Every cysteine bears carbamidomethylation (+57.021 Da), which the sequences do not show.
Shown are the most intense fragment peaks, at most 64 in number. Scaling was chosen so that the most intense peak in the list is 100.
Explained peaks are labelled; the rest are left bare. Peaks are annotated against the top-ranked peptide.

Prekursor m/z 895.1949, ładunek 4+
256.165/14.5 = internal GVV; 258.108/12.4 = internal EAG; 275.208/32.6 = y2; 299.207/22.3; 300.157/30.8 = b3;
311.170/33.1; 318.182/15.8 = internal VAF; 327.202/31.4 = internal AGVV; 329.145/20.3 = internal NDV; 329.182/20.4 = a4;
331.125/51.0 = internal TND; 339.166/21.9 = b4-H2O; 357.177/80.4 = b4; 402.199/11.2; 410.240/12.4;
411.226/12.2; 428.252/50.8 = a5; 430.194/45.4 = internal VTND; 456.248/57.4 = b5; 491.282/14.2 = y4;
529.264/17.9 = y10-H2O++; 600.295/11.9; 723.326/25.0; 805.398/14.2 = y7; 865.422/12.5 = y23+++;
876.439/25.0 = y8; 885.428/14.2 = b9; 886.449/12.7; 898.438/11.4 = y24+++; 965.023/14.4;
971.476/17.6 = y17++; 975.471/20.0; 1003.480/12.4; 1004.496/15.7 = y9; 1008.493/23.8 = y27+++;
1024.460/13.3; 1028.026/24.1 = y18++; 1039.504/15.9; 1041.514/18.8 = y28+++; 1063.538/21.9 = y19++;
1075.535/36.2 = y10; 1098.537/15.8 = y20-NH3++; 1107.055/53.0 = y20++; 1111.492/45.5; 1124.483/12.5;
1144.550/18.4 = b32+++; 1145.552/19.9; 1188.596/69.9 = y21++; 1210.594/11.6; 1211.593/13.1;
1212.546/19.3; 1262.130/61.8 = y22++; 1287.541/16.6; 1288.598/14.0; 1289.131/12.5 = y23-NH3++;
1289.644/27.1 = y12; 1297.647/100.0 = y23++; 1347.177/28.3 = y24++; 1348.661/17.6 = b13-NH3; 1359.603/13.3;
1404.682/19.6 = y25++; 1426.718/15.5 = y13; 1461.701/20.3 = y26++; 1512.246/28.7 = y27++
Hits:
1. VEAGVVTNDVAFYSALEEEKHTIAQANAETDKK | 99%
Precursor error: -2.2 ppm
Backbone bonds with an ion: 23 of 32
Source protein: DNA-directed RNA polymerase subunit beta (rpoB, Q1D7U3)
Position in protein: 616-648
Measured neutral mass: 3576.750 Da
Order not shown by the fragments: V1-A3, E17-K20, T22-I23, N27-E29, T30-D31

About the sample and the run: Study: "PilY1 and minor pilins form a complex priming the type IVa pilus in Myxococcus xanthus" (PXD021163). Sample from Myxococcus xanthus DK 1622. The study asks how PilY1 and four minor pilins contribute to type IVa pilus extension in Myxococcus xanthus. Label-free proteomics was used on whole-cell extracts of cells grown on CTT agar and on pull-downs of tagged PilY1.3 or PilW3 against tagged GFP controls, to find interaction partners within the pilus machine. Recorded for this sample: strain: DK1622 derivative. Digestion protease: trypsin. The measurements were made on Q Exactive.